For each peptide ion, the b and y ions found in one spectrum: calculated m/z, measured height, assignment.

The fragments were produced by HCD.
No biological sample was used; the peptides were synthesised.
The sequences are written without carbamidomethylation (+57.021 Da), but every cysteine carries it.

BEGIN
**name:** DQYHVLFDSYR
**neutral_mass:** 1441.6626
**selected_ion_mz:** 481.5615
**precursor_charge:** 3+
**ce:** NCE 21
<175.119, 2>[y1+]  <213.111, 3>[y3++]  <244.093, 24>[b2+]  <270.624, 5>[y4++]  <322.145, 8>[b5++]
<338.182, 6>[y2+]  <344.158, 19>[y5++]  <378.687, 9>[b6++]  <400.701, 4>[y6++]  <425.214, 32>[y3+]
<452.222, 6>[b7++]  <509.735, 4>[b8++]  <518.764, 12>[y8++]  <540.241, 70>[y4+]  <544.215, 10>[b4+]
<600.296, 100>[y9++]  <643.283, 27>[b5+]  <664.325, 2>[y10++]  <687.310, 67>[y5+]  <756.367, 30>[b6+]
<800.394, 14>[y6+]  <899.462, 10>[y7+]  <903.436, 2>[b7+]  <1018.463, 1>[b8+]
END

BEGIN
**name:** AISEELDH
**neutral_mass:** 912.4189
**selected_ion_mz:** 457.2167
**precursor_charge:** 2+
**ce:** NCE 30
<156.077, 35>[y1+]  <185.128, 21>[b2+]  <271.104, 29>[y2+]  <272.160, 3>[b3+]  <384.188, 15>[y3+]
<513.230, 15>[y4+]  <642.273, 8>[y5+]  <729.305, 100>[y6+]
END

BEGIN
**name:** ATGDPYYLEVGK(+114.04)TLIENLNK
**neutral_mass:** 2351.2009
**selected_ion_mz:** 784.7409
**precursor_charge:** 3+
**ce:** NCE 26
<147.113, 2>[y1+]  <173.092, 41>[b2+]  <230.114, 1>[b3+]  <261.156, 10>[y2+]  <345.140, 44>[b4+]
<374.240, 3>[y3+]  <442.193, 2>[b5+]  <488.283, 9>[y4+]  <593.843, 4>[y9++]  <605.257, 5>[b6+]
<617.325, 20>[y5+]  <622.354, 8>[y10++]  <671.888, 8>[y11++]  <730.409, 27>[y6+]  <736.409, 6>[y12++]
<768.320, 6>[b7+]  <792.951, 11>[y13++]  <843.493, 16>[y7+]  <874.483, 15>[y14++]  <881.404, 7>[b8+]
<944.541, 24>[y8+]  <956.015, 8>[y15++]  <1004.541, 100>[y16++]  <1010.447, 4>[b9+]  <1062.055, 9>[y17++]
<1090.565, 42>[y18++]  <1109.515, 4>[b10+]  <1141.089, 4>[y19++]  <1186.679, 4>[y9+]  <1243.700, 22>[y10+]
<1342.769, 10>[y11+]  <1471.812, 7>[y12+]  <1584.896, 2>[y13+]
END

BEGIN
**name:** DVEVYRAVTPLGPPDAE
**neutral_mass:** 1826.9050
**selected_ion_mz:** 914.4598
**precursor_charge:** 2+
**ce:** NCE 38
<148.060, 4>[y1+]  <215.103, 16>[b2+]  <219.098, 4>[y2+]  <334.124, 3>[y3+]  <344.145, 24>[b3+]
<431.177, 33>[y4+]  <443.214, 12>[b4+]  <528.230, 100>[y5+]  <585.251, 20>[y6+]  <606.277, 2>[b5+]
<762.378, 18>[b6+]  <795.388, 11>[y8+]  <805.415, 9>[b15++]  <833.415, 11>[b7+]  <896.436, 4>[y9+]
<932.484, 13>[b8+]  <1033.531, 19>[b9+]  <1130.584, 2>[b10+]  <1222.643, 3>[y12+]  <1243.668, 10>[b11+]
<1300.690, 24>[b12+]  <1385.706, 4>[y13+]  <1484.774, 1>[y14+]
END

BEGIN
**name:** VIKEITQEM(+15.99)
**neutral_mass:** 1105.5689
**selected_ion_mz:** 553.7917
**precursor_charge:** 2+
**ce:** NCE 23
<166.053, 50>[y1+]  <213.160, 34>[b2+]  <295.096, 43>[y2+]  <341.255, 7>[b3+]  <423.154, 21>[y3+]
<447.715, 2>[y7++]  <470.297, 16>[b4+]  <471.269, 4>[b8++]  <504.258, 6>[y8++]  <524.202, 77>[y4+]
<583.381, 66>[b5+]  <637.286, 8>[y5+]  <684.429, 20>[b6+]  <766.329, 18>[y6+]  <812.488, 36>[b7+]
<894.424, 100>[y7+]  <941.530, 41>[b8+]  <1007.508, 12>[y8+]
END

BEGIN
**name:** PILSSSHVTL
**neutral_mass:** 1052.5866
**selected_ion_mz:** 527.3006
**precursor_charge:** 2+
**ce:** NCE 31
<132.102, 10>[y1+]  <211.144, 100>[b2+]  <233.150, 27>[y2+]  <324.228, 15>[b3+]  <361.695, 82>[b7++]
<411.229, 15>[b8++]  <461.753, 20>[b9++]  <469.277, 13>[y4+]  <556.309, 6>[y5+]  <585.324, 6>[b6+]
<643.341, 8>[y6+]  <722.383, 34>[b7+]  <730.373, 43>[y7+]  <821.452, 10>[b8+]  <843.457, 87>[y8+]
<956.541, 22>[y9+]
END

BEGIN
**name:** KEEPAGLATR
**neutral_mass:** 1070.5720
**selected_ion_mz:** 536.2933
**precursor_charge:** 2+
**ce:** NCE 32
<175.119, 5>[y1+]  <258.145, 6>[b2+]  <276.167, 2>[y2+]  <343.203, 7>[y7++]  <347.204, 8>[y3+]
<387.187, 18>[b3+]  <407.725, 1>[y8++]  <460.288, 2>[y4+]  <517.309, 9>[y5+]  <555.277, 1>[b5+]
<588.346, 7>[y6+]  <685.399, 100>[y7+]  <725.383, 2>[b7+]  <796.420, 5>[b8+]  <814.442, 48>[y8+]
<897.468, 1>[b9+]  <943.484, 46>[y9+]
END

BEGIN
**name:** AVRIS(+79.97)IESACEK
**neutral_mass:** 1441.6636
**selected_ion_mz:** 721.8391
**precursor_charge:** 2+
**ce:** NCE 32
<147.113, 100>[y1+]  <171.113, 16>[b2+]  <276.155, 71>[y2+]  <327.214, 63>[b3+]  <436.186, 96>[y3+]
<440.298, 41>[b4+]  <468.731, 7>[b8++]  <507.223, 42>[y4+]  <594.255, 77>[y5+]  <607.296, 7>[b5+]
<723.298, 32>[y6+]  <836.382, 40>[y7+]  <849.423, 41>[b7+]  <936.455, 10>[b8+]  <1003.380, 19>[y8+]
<1007.492, 17>[b9+]  <1167.523, 16>[b10+]  <1296.565, 24>[b11+]
END

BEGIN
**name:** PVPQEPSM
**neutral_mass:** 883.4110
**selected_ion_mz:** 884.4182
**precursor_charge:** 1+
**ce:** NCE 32
<150.058, 4>[y1+]  <197.128, 9>[b2+]  <237.090, 40>[y2+]  <334.143, 50>[y3+]  <422.240, 6>[b4+]
<463.186, 24>[y4+]  <551.282, 23>[b5+]  <591.244, 4>[y5+]  <648.335, 3>[b6+]  <688.297, 100>[y6+]
<787.365, 7>[y7+]
END

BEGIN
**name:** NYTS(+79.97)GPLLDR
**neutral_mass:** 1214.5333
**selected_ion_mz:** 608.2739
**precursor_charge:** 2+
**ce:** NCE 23
<175.119, 10>[y1+]  <278.114, 80>[b2+]  <290.146, 27>[y2+]  <379.161, 15>[b3+]  <403.230, 20>[y3+]
<469.721, 16>[y8++]  <546.160, 3>[b4+]  <551.252, 35>[y9++]  <603.181, 2>[b5+]  <613.367, 19>[y5+]
<670.388, 29>[y6+]  <813.318, 4>[b7+]  <837.387, 45>[y7+]  <926.402, 3>[b8+]  <938.434, 100>[y8+]
<1041.429, 3>[b9+]
END

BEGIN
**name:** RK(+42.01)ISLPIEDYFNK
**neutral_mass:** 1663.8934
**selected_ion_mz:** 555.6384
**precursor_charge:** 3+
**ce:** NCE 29
<147.113, 8>[y1+]  <261.156, 9>[y2+]  <264.169, 3>[b4++]  <369.237, 11>[b6++]  <408.224, 5>[y3+]
<440.298, 3>[b3+]  <513.251, 48>[y8++]  <527.330, 25>[b4+]  <571.287, 8>[y4+]  <640.414, 100>[b5+]
<686.314, 15>[y5+]  <815.357, 42>[y6+]  <850.551, 4>[b7+]  <928.441, 19>[y7+]  <1025.494, 29>[y8+]
END

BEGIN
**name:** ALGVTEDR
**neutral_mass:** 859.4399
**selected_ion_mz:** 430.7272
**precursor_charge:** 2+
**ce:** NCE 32
<175.119, 13>[y1+]  <185.128, 15>[b2+]  <242.150, 11>[b3+]  <290.146, 10>[y2+]  <419.188, 4>[y3+]
<520.236, 31>[y4+]  <619.305, 8>[y5+]  <676.326, 100>[y6+]  <789.410, 2>[y7+]
END